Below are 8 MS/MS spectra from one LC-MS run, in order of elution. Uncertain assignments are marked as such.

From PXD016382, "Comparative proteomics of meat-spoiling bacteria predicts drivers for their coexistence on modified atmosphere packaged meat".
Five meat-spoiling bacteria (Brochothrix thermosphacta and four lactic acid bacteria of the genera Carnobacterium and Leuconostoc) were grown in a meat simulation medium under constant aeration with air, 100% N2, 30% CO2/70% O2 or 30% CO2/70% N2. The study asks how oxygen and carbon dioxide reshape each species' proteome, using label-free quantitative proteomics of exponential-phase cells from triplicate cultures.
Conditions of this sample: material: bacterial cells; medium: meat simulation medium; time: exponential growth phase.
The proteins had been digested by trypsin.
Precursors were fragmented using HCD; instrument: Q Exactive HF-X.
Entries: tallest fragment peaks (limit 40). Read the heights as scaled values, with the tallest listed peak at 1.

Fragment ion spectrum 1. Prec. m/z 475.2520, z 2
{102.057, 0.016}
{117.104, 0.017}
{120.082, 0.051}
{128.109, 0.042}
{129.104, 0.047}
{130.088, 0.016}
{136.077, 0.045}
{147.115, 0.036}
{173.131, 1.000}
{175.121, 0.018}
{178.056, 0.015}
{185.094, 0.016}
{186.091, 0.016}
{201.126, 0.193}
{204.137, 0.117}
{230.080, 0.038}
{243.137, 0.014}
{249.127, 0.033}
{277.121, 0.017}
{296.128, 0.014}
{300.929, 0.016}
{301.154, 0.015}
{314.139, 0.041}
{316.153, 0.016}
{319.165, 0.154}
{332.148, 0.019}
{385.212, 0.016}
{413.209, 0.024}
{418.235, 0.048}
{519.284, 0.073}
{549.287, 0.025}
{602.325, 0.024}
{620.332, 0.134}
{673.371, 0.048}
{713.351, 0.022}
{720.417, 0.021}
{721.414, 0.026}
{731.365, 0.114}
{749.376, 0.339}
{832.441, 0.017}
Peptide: SIETTVN(+0.98)GK (near certain, 99%)
Monoisotopic mass: 948.4764 Da
Matched intensity: 83%
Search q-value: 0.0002
Neutral mass: 948.489 Da
Marked peaks:
{102.057, 0.016} immonium E
{117.104, 0.017} n/a
{120.082, 0.051} n/a
{128.109, 0.042} n/a
{129.104, 0.047} y1-H2O
{130.088, 0.016} y1-NH3
{136.077, 0.045} n/a
{147.115, 0.036} y1
{173.131, 1.000} a2
{175.121, 0.018} n/a
{178.056, 0.015} n/a
{185.094, 0.016} n/a
{186.091, 0.016} n/a
{201.126, 0.193} b2
{204.137, 0.117} y2
{230.080, 0.038} n/a
{243.137, 0.014} int IE
{249.127, 0.033} n/a
{277.121, 0.017} n/a
{296.128, 0.014} n/a
{300.929, 0.016} n/a
{301.154, 0.015} y3-H2O
{314.139, 0.041} int ETT-H2O
{316.153, 0.016} int TVN(+0.98)
{319.165, 0.154} y3
{332.148, 0.019} int ETT
{385.212, 0.016} n/a
{413.209, 0.024} b4-H2O
{418.235, 0.048} y4
{519.284, 0.073} y5
{549.287, 0.025} n/a
{602.325, 0.024} y6-H2O
{620.332, 0.134} y6
{673.371, 0.048} n/a
{713.351, 0.022} n/a
{720.417, 0.021} n/a
{721.414, 0.026} n/a
{731.365, 0.114} y7-H2O
{749.376, 0.339} y7
{832.441, 0.017} n/a

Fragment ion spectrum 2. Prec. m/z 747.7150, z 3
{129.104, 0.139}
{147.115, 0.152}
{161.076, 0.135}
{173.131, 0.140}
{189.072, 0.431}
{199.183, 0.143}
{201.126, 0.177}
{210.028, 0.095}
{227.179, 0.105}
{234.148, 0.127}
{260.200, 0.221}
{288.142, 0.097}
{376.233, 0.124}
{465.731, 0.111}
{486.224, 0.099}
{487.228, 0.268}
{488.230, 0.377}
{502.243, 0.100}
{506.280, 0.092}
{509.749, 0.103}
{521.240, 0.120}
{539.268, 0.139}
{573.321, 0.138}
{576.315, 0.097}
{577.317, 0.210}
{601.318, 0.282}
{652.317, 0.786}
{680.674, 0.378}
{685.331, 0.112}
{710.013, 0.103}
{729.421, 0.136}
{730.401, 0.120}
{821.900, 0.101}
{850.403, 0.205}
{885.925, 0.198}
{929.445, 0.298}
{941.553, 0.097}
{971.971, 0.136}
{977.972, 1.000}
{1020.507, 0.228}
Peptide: ISPGISAHTHEFISTGQQDSK isolated at M+1 (very likely, 90%)
Monoisotopic mass: 2239.0869 Da
Matched intensity: 21%
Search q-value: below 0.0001
Neutral mass: 2240.123 Da (M+1 peak)
Marked peaks:
{129.104, 0.139} y1-H2O
{147.115, 0.152} y1
{161.076, 0.135} n/a
{173.131, 0.140} a2
{189.072, 0.431} n/a
{199.183, 0.143} n/a
{201.126, 0.177} b2
{210.028, 0.095} n/a
{227.179, 0.105} n/a
{234.148, 0.127} y2
{260.200, 0.221} n/a
{288.142, 0.097} n/a
{376.233, 0.124} n/a
{465.731, 0.111} n/a
{486.224, 0.099} n/a
{487.228, 0.268} n/a
{488.230, 0.377} n/a
{502.243, 0.100} n/a
{506.280, 0.092} n/a
{509.749, 0.103} n/a
{521.240, 0.120} n/a
{539.268, 0.139} n/a
{573.321, 0.138} n/a
{576.315, 0.097} n/a
{577.317, 0.210} n/a
{601.318, 0.282} n/a
{652.317, 0.786} n/a
{680.674, 0.378} y19+++
{685.331, 0.112} n/a
{710.013, 0.103} n/a
{729.421, 0.136} n/a
{730.401, 0.120} n/a
{821.900, 0.101} n/a
{850.403, 0.205} y8
{885.925, 0.198} n/a
{929.445, 0.298} n/a
{941.553, 0.097} n/a
{971.971, 0.136} y18++
{977.972, 1.000} n/a
{1020.507, 0.228} y19++

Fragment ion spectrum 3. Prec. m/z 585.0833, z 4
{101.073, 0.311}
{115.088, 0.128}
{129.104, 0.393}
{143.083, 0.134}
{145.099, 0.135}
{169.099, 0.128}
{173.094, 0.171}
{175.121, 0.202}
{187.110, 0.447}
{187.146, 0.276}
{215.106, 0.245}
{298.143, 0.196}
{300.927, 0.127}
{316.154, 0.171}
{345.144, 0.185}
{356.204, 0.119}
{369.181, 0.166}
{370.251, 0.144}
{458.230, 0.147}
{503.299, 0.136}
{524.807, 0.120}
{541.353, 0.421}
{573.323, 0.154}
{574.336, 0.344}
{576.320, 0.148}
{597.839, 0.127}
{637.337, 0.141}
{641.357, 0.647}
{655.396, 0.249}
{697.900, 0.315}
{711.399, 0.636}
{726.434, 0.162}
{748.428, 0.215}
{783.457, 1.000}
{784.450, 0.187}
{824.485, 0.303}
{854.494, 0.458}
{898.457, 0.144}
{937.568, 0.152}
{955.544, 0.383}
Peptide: KLQSQQQTLSEQLIHAQTVR isolated at M+1 (near certain, 98%)
Monoisotopic mass: 2335.2608 Da
Matched intensity: 40%
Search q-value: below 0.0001
Neutral mass: 2336.304 Da (M+1 peak)
Marked peaks:
{101.073, 0.311} immonium Q
{115.088, 0.128} n/a
{129.104, 0.393} n/a
{143.083, 0.134} n/a
{145.099, 0.135} n/a
{169.099, 0.128} n/a
{173.094, 0.171} n/a
{175.121, 0.202} y1
{187.110, 0.447} n/a
{187.146, 0.276} n/a
{215.106, 0.245} n/a
{298.143, 0.196} n/a
{300.927, 0.127} n/a
{316.154, 0.171} n/a
{345.144, 0.185} int SEQ
{356.204, 0.119} y6++
{369.181, 0.166} n/a
{370.251, 0.144} b3
{458.230, 0.147} int LSEQ
{503.299, 0.136} y4
{524.807, 0.120} y9-NH3++
{541.353, 0.421} n/a
{573.323, 0.154} n/a
{574.336, 0.344} y5
{576.320, 0.148} n/a
{597.839, 0.127} y10++
{637.337, 0.141} n/a
{641.357, 0.647} y11++
{655.396, 0.249} n/a
{697.900, 0.315} y12++
{711.399, 0.636} y6
{726.434, 0.162} n/a
{748.428, 0.215} y13++
{783.457, 1.000} n/a
{784.450, 0.187} n/a
{824.485, 0.303} y7
{854.494, 0.458} n/a
{898.457, 0.144} n/a
{937.568, 0.152} y8
{955.544, 0.383} n/a

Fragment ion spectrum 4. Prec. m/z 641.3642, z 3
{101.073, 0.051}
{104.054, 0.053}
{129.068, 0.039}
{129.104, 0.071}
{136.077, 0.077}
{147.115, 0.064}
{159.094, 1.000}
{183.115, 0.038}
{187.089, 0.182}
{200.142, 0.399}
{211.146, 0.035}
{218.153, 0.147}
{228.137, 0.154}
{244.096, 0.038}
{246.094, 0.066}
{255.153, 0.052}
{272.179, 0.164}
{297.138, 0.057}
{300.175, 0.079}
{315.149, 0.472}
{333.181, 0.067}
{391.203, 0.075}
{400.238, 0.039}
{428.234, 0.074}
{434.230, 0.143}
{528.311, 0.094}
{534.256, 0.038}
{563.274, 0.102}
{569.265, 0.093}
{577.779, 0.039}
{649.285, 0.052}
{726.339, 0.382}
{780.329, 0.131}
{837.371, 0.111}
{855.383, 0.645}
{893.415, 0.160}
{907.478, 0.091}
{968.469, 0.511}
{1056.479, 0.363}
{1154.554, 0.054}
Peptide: no peptide assigned
Neutral mass: 1921.071 Da

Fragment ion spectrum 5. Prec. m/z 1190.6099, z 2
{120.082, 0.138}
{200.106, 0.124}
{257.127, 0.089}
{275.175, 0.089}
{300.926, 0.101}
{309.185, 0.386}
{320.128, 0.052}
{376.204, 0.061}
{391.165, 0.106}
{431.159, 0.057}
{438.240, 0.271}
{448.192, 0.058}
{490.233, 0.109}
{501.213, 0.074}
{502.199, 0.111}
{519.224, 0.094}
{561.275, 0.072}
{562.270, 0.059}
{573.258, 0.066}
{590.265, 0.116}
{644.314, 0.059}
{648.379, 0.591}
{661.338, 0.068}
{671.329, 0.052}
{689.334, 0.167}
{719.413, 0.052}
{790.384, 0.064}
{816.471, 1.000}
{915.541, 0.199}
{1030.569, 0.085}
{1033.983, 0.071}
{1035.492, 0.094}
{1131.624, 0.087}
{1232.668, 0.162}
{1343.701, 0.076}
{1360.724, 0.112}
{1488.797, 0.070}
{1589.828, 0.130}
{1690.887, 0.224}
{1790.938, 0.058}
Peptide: AQGFDAVTTQQTTDVPAPIYQK isolated at M+1 (near certain, 99%)
Monoisotopic mass: 2378.1754 Da
Matched intensity: 80%
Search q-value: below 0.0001
Neutral mass: 2379.205 Da (M+1 peak)
Marked peaks:
{120.082, 0.138} immonium F
{200.106, 0.124} b2
{257.127, 0.089} b3
{275.175, 0.089} y2
{300.926, 0.101} n/a
{309.185, 0.386} n/a
{320.128, 0.052} int GFD
{376.204, 0.061} n/a
{391.165, 0.106} int GFDA
{431.159, 0.057} n/a
{438.240, 0.271} y3
{448.192, 0.058} int QGFD
{490.233, 0.109} n/a
{501.213, 0.074} b5-H2O
{502.199, 0.111} b5-NH3
{519.224, 0.094} b5
{561.275, 0.072} n/a
{562.270, 0.059} a6
{573.258, 0.066} n/a
{590.265, 0.116} b6
{644.314, 0.059} n/a
{648.379, 0.591} y5
{661.338, 0.068} a7
{671.329, 0.052} b7-H2O
{689.334, 0.167} b7
{719.413, 0.052} y6
{790.384, 0.064} b8
{816.471, 1.000} y7
{915.541, 0.199} y8
{1030.569, 0.085} y9
{1033.983, 0.071} n/a
{1035.492, 0.094} n/a
{1131.624, 0.087} y10
{1232.668, 0.162} y11
{1343.701, 0.076} y12-NH3
{1360.724, 0.112} y12
{1488.797, 0.070} y13
{1589.828, 0.130} y14
{1690.887, 0.224} y15
{1790.938, 0.058} n/a

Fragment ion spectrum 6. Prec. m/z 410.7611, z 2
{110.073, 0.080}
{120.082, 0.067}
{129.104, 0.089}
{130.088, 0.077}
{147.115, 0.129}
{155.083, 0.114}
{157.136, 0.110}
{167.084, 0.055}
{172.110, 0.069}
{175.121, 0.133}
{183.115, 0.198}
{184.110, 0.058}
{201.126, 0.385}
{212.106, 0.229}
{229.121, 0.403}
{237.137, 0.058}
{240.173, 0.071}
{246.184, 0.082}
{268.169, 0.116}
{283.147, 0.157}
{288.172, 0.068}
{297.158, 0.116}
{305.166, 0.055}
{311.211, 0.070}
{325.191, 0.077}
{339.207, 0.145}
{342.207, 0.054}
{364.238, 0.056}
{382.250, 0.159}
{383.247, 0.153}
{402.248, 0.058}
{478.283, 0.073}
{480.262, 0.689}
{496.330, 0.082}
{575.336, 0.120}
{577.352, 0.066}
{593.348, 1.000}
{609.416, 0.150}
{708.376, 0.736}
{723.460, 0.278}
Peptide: PNLLHVK (near certain, 99%)
Monoisotopic mass: 819.4967 Da
Matched intensity: 27%
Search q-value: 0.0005
Neutral mass: 819.508 Da
Marked peaks:
{110.073, 0.080} immonium H
{120.082, 0.067} n/a
{129.104, 0.089} y1-H2O
{130.088, 0.077} y1-NH3
{147.115, 0.129} y1
{155.083, 0.114} n/a
{157.136, 0.110} n/a
{167.084, 0.055} n/a
{172.110, 0.069} n/a
{175.121, 0.133} n/a
{183.115, 0.198} n/a
{184.110, 0.058} a2
{201.126, 0.385} n/a
{212.106, 0.229} b2
{229.121, 0.403} n/a
{237.137, 0.058} n/a
{240.173, 0.071} n/a
{246.184, 0.082} y2
{268.169, 0.116} n/a
{283.147, 0.157} n/a
{288.172, 0.068} b5++
{297.158, 0.116} n/a
{305.166, 0.055} n/a
{311.211, 0.070} n/a
{325.191, 0.077} b3
{339.207, 0.145} n/a
{342.207, 0.054} n/a
{364.238, 0.056} int LLH
{382.250, 0.159} n/a
{383.247, 0.153} y3
{402.248, 0.058} precursor-NH3++
{478.283, 0.073} int NLLH
{480.262, 0.689} n/a
{496.330, 0.082} y4
{575.336, 0.120} b5
{577.352, 0.066} n/a
{593.348, 1.000} n/a
{609.416, 0.150} y5
{708.376, 0.736} n/a
{723.460, 0.278} y6

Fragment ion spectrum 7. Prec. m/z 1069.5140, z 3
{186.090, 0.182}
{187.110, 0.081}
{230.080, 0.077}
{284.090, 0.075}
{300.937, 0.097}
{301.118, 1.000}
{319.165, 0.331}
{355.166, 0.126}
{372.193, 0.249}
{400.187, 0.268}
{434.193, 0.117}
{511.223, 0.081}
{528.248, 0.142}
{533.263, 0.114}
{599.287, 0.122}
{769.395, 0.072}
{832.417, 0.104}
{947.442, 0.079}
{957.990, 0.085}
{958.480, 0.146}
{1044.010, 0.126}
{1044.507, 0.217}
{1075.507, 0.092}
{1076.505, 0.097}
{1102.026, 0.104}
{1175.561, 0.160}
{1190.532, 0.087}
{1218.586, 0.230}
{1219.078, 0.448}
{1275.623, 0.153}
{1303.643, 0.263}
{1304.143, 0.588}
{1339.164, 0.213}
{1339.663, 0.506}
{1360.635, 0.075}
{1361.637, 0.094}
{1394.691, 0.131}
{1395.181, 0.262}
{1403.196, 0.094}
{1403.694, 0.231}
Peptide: ANDVQAGLSFDGDGDRLIAVDEN(+0.98)GEIVDGDK isolated at M+1 (likely, 65%) / ANDVQAGLSFDGDGDRLIAVDENGEIVDGDK isolated at M+2 (long shot, 25%)
Either deamidation, or the instrument picked a heavier isotope.
Neutral mass: 3205.520 Da (M+1 peak)
Marked peaks (first sequence):
{186.090, 0.182} b2
{187.110, 0.081} n/a
{230.080, 0.077} int ND
{284.090, 0.075} b3-NH3
{300.937, 0.097} n/a
{301.118, 1.000} b3
{319.165, 0.331} y3
{355.166, 0.126} n/a
{372.193, 0.249} a4
{400.187, 0.268} b4
{434.193, 0.117} y4
{511.223, 0.081} b5-NH3
{528.248, 0.142} b5
{533.263, 0.114} y5
{599.287, 0.122} b6
{769.395, 0.072} b8
{832.417, 0.104} y8
{947.442, 0.079} y9
{957.990, 0.085} n/a
{958.480, 0.146} y18++
{1044.010, 0.126} n/a
{1044.507, 0.217} y20++
{1075.507, 0.092} n/a
{1076.505, 0.097} n/a
{1102.026, 0.104} y21++
{1175.561, 0.160} y22++
{1190.532, 0.087} n/a
{1218.586, 0.230} n/a
{1219.078, 0.448} y23++
{1275.623, 0.153} y24++
{1303.643, 0.263} n/a
{1304.143, 0.588} n/a
{1339.164, 0.213} n/a
{1339.663, 0.506} n/a
{1360.635, 0.075} n/a
{1361.637, 0.094} n/a
{1394.691, 0.131} n/a
{1395.181, 0.262} n/a
{1403.196, 0.094} n/a
{1403.694, 0.231} n/a

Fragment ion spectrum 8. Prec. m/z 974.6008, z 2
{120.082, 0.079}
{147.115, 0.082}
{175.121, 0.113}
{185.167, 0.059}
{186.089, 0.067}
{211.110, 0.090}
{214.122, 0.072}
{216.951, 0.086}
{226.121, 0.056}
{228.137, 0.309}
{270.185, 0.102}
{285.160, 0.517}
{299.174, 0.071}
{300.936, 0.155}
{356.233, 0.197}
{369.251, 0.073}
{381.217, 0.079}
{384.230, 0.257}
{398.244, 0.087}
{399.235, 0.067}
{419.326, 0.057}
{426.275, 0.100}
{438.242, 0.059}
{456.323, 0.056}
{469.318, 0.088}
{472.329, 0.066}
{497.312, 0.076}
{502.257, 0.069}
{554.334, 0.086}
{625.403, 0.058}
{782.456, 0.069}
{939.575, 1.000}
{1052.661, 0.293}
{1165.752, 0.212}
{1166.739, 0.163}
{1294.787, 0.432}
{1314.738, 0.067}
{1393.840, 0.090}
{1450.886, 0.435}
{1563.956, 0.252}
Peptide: VQGVLGVELLPQEIALIR isolated at M+1 (near certain, 99%)
Monoisotopic mass: 1946.1564 Da
Matched intensity: 77%
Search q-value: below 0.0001
Neutral mass: 1947.187 Da (M+1 peak)
Marked peaks:
{120.082, 0.079} n/a
{147.115, 0.082} n/a
{175.121, 0.113} y1
{185.167, 0.059} n/a
{186.089, 0.067} int QG
{211.110, 0.090} b2-NH3
{214.122, 0.072} n/a
{216.951, 0.086} n/a
{226.121, 0.056} int PQ
{228.137, 0.309} b2
{270.185, 0.102} int GVL
{285.160, 0.517} b3
{299.174, 0.071} n/a
{300.936, 0.155} n/a
{356.233, 0.197} a4
{369.251, 0.073} n/a
{381.217, 0.079} n/a
{384.230, 0.257} b4
{398.244, 0.087} int QGVL
{399.235, 0.067} n/a
{419.326, 0.057} n/a
{426.275, 0.100} n/a
{438.242, 0.059} n/a
{456.323, 0.056} n/a
{469.318, 0.088} a5
{472.329, 0.066} y4
{497.312, 0.076} b5
{502.257, 0.069} n/a
{554.334, 0.086} b6
{625.403, 0.058} n/a
{782.456, 0.069} b8
{939.575, 1.000} y8
{1052.661, 0.293} y9
{1165.752, 0.212} y10
{1166.739, 0.163} n/a
{1294.787, 0.432} y11
{1314.738, 0.067} n/a
{1393.840, 0.090} y12
{1450.886, 0.435} y13
{1563.956, 0.252} y14